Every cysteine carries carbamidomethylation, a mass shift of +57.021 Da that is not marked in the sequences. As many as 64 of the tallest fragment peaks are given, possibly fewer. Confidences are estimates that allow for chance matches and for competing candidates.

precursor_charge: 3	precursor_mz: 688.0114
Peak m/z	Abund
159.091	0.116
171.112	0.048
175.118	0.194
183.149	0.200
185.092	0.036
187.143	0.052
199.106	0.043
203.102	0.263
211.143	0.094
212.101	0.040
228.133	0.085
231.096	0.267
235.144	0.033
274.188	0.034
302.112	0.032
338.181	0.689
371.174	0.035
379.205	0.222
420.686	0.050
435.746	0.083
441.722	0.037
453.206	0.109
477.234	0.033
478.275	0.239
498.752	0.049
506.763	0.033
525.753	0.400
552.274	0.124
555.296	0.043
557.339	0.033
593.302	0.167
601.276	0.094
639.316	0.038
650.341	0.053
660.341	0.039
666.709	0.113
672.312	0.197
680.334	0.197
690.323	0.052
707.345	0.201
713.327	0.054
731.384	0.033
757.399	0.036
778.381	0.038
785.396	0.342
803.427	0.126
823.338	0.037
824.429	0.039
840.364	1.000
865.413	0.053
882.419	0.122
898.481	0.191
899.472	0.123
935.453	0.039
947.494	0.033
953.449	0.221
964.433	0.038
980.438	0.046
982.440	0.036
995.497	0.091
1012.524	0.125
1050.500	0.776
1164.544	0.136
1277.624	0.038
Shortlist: {"PTCK(gg)AILNPLCQVDYR": "99%"}
Modifications: a diglycine remnant of ubiquitin on K4; Chemical formula: C88H144N26O27S2; Calculated mass: 2061.0136 Da; Share of listed intensity explained: 67%; Protein match: Protein transport protein Sec23B (Sec23b, Q9D662); Residues the ladder does not order: P1-T2, C3-K4
Ion assignments: 175.118 y1 | 338.181 y2 | 453.206 y3 | 552.274 y4 | 680.334 y5 | 840.364 y6 | 420.686 y6++ | 953.449 y7 | 477.234 y7++ | 1050.500 y8 | 525.753 y8++ | 1164.544 y9 | 1277.624 y10 | 639.316 y10++ | 731.384 y12++ | 199.106 b2 | 601.276 b4 | 672.312 b5 | 785.396 b6 | 898.481 b7 | 1012.524 b8 | 506.763 b8++ | 555.296 b9++ | 823.338 y6-NH3 | 995.497 b8-NH3 | 171.112 a2 | 757.399 a6 | 183.149 internal-PL-CO | 211.143 internal-PL | 212.101 internal-NP | 228.133 internal-LN | 371.174 internal-PLC | 713.327 internal-PLCQVD

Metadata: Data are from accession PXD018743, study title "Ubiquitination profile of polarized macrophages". The sample derives from Mus musculus. The sample: material: macrophages; treatment: interleukin-4; extract: K-ε-GG ubiquitin remnant peptide enrichment. Digestion of the proteins employed trypsin. Note that the data were acquired on Q Exactive with HCD fragmentation.